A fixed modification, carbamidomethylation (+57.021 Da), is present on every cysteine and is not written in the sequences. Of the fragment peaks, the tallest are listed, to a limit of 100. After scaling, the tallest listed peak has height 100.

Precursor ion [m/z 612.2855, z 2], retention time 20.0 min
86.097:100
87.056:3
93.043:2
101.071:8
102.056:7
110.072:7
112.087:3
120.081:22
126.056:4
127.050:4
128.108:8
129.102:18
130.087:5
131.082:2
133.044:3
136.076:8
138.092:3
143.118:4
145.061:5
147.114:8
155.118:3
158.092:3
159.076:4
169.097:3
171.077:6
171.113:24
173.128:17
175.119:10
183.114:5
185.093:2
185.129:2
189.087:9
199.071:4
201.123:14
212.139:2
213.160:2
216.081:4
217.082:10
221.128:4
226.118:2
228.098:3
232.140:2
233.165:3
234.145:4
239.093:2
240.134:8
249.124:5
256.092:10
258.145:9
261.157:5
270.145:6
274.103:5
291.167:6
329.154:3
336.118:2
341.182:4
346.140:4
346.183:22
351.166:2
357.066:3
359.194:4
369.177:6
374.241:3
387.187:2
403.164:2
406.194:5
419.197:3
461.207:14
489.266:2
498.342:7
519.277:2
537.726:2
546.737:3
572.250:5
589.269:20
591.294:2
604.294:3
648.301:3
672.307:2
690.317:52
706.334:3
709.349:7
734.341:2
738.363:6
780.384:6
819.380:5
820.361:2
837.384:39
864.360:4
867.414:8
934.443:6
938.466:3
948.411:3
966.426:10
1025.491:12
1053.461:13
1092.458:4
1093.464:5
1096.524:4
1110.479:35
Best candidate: IGSEFTQDNGR
Estimated probability: 0.99
Modifications: none
Elemental formula: C50H78N16O20
Calculated monoisotopic mass: 1222.5578 Da
Precursor mass error: -1.1 ppm
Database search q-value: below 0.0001
Measured neutral mass: 1222.556 Da
Order not shown by the fragments: none
Ion assignments:
86.10,immonium L/I
690.32,y6
837.38,y7
1110.48,y10
171.11,b2
120.08,immonium F
346.18,y3
589.27,y5
461.21,y4
1053.46,y9
217.08,internal SE
175.12,y1
966.43,y8
256.09,internal GSE-H2O
189.09,internal SE-CO
258.15,b3
240.13,b3-H2O
101.07,immonium Q
102.06,immonium E
369.18,b4-H2O
274.10,internal GSE
145.06,internal GS
249.12,internal FT
819.38,y7-H2O
1093.46,y10-NH3
127.05,internal GS-H2O
199.07,internal SE-H2O
143.12,a2
359.19,a4
221.13,internal FT-CO
546.74,y10-H2O^2
329.15,y3-NH3
419.20,y7^2
948.41,y8-H2O
158.09,y1-NH3
112.09,immonium R-NH3
87.06,immonium N
232.14,y2
387.19,b4
820.36,y7-NH3
672.31,y6-H2O

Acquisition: The protein sample was treated with trypsin for digestion. Fragmented using HCD.